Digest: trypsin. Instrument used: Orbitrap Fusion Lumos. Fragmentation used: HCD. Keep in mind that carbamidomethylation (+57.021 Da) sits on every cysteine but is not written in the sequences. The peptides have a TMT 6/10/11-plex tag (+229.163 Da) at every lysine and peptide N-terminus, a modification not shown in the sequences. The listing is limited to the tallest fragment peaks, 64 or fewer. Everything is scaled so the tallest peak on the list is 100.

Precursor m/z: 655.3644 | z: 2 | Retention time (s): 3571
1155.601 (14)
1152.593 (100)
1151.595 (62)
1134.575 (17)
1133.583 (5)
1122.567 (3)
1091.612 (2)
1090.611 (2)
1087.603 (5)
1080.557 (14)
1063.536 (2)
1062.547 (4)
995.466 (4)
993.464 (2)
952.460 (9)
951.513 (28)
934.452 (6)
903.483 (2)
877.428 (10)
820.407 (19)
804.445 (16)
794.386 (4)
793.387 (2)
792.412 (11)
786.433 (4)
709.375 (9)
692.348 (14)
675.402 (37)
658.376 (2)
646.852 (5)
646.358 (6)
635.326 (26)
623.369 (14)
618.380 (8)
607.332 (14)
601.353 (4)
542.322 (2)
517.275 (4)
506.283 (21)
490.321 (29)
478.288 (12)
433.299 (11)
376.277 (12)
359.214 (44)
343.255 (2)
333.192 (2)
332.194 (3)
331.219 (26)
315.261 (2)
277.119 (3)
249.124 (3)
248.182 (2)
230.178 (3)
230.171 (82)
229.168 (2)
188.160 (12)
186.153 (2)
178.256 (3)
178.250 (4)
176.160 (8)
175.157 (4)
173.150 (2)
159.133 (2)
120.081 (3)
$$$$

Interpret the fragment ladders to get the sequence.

Converting the precursor at m/z 655.3644 (2+) to neutral mass gives 1308.714 Da.

The y series is read from the C-terminus and starts from water plus a proton (19.018):
y1 376.277: +357.259 = K(+229.16)
y2 433.299: +57.022 = G
y3 490.321: +57.022 = G
y4 618.380: +128.059 = Q
y5 675.402: +57.022 = G
y6 804.445: +129.043 = E
y7 951.513: +147.068 = F
Final y -> MH+: 358.21 = E with the terminal +229.16

b ions in order from the N-terminus, measured from a proton (1.007):
b1 359.214: +358.207 = E with the terminal +229.16
b2 506.283: +147.069 = F
b3 635.326: +129.043 = E
b4 692.348: +57.022 = G
b5 820.407: +128.059 = Q
b6 877.428: +57.021 = G
b7 934.452: +57.024 = G
From the last b ion to the whole peptide (MH+, less water): 357.26 = K(+229.16)

Peptide match EFEGQGGK; calc. mass 1308.708 Da.

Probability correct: 99%
Explained peaks: imm. F at 120.081 | cleaved tag at 230.171 | int FE-CO at 249.124 | int FE at 277.119 | a(1)+ at 331.219 | b(1)+ at 359.214 | y(1)+ at 376.277 | y(2)+ at 433.299 | a(2)+ at 478.288 | y(3)+ at 490.321 | b(2)+ at 506.283 | y(4)-NH3+ at 601.353 | a(3)+ at 607.332 | y(4)+ at 618.380 | b(3)+ at 635.326 | p-H2O++ at 646.358 | p-NH3++ at 646.852 | y(5)-NH3+ at 658.376 | y(5)+ at 675.402 | b(4)+ at 692.348 | y(6)-H2O+ at 786.433 | a(5)+ at 792.412 | y(6)+ at 804.445 | b(5)+ at 820.407 | b(6)+ at 877.428 | b(7)+ at 934.452 | y(7)+ at 951.513